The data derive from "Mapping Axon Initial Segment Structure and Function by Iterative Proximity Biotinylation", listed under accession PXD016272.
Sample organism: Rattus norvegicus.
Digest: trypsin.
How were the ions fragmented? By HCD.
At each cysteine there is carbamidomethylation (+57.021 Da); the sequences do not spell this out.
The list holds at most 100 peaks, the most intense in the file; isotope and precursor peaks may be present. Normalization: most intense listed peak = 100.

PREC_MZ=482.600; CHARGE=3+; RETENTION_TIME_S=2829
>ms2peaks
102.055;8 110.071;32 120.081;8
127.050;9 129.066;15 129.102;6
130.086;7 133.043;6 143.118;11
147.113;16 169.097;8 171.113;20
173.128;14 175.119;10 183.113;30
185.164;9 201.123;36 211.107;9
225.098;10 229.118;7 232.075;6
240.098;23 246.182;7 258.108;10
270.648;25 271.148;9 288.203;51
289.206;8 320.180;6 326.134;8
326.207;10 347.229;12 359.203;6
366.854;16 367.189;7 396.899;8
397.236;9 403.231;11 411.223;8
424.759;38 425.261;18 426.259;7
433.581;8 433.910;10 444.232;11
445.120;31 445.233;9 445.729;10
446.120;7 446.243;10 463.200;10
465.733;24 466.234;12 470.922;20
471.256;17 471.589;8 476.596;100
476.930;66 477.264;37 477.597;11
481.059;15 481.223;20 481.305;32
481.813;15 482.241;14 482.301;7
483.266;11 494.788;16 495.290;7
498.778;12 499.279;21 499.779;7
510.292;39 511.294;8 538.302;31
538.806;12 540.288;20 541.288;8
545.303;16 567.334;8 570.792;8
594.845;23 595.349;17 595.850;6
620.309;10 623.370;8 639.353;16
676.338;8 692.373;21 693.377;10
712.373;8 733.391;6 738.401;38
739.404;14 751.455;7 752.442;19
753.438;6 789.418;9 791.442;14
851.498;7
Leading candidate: EQLSHVLVHDIR, probability 99%
Molecular formula: C63H104N20O19
Monoisotopic mass: 1444.7787 Da
Bond coverage: 10 of 11
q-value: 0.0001
Species: Rattus norvegicus
Order taken from the database: E1-Q2
Annotated peaks:
- a1, 102.06
- Imm-H, 110.07
- y1, 175.12
- b2-H2O, 240.10
- b2, 258.11
- y4 2+, 270.65
- y4 2+ M+1, 271.15
- y2, 288.20
- y2 M+1, 289.21
- y5 2+, 320.18
- y9 3+, 359.20
- y10 3+, 396.90
- y10 3+ M+1, 397.24
- y3, 403.23
- precursor-H2O 3+, 476.60
- precursor-H2O 3+ M+1, 476.93
- precursor-H2O 3+ M+2, 477.26
- precursor-H2O 3+ M+3, 477.60
- y8 2+, 494.79
- y8 2+ M+1, 495.29
- y9 2+, 538.30
- y9 2+ M+1, 538.81
- y4, 540.29
- y4 M+1, 541.29
- b10-H2O 2+, 570.79
- y10 2+, 594.85
- y10 2+ M+1, 595.35
- y10 2+ M+2, 595.85
- y5, 639.35
- b6-H2O, 676.34
- y6, 752.44
- b7-H2O, 789.42
- y7, 851.50